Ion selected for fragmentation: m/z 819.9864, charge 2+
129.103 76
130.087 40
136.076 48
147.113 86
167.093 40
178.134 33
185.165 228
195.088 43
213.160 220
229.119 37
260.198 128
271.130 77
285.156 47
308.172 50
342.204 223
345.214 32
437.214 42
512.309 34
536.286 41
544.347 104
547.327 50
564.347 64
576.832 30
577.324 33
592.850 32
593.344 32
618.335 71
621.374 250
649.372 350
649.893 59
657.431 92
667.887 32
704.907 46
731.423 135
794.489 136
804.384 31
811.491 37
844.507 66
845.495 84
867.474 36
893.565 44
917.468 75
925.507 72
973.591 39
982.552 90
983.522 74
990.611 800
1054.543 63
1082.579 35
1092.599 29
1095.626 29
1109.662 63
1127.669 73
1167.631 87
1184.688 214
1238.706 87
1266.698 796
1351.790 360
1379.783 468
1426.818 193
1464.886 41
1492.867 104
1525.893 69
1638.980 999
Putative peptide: LVELGHPVHLGNIIK
Conf.: 0.99
Elemental formula: C76H127N21O19 | Theoretical neutral mass: 1637.9617 Da | Precursor mass error: -2.1 ppm | Bonds covered: 14 of 14 | Protein match: Uncharacterized protein (SMACR_06411, A0A8S8ZEP7) | Taxon: Sordaria macrospora
Identified fragments:
precursor: 1638.98
y9: 990.61
b12: 1266.70
b13: 1379.78
a13: 1351.79
b6: 649.37
a6: 621.37
a2: 185.17
b3: 342.20
b2: 213.16
y11: 1184.69
y13: 1426.82
y7: 794.49
y2: 260.20
y5: 544.35
b14: 1492.87
y6: 657.43
b9: 982.55
a12: 1238.71
y1: 147.11
b8: 845.50
y1-H2O: 129.10
y10: 1127.67
internal PVHLGN: 618.34
y14: 1525.89
internal LGH: 308.17
internal LGN: 285.16
y13-H2O^2: 704.91
y8: 893.57
internal GH: 195.09
internal ELGH: 437.21
y1-NH3: 130.09
internal GH-CO: 167.09
y9-NH3: 973.59
internal VE: 229.12
b5: 512.31
y11^2: 592.85
b11^2: 576.83
b10: 1095.63

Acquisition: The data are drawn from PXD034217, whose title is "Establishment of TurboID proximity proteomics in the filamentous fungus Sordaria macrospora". Sample: Sordaria macrospora. The study establishes TurboID-based proximity labeling (BioID) in the filamentous fungus Sordaria macrospora, using the STRIPAK complex interactor SCI1 as bait. Four biological replicates of a deletion strain complemented with SCI1-TurboID and four of a control strain expressing free TurboID were biotin-boosted, and biotinylated proteins were affinity-enriched and quantified label-free. Recorded for this sample: material: mycelium; medium: Sordaria Westergaard's medium with 50 nM biotin and 40 mg/L arginine; time: 4 days growth; treatment: biotin boost 10 µM, 30 min; extract: biotin affinity purification (Strep-Tactin). Proteolysis was carried out with trypsin. These spectra were measured on Q Exactive HF. The software merged each recognised isotope cluster into one peak at charge 1.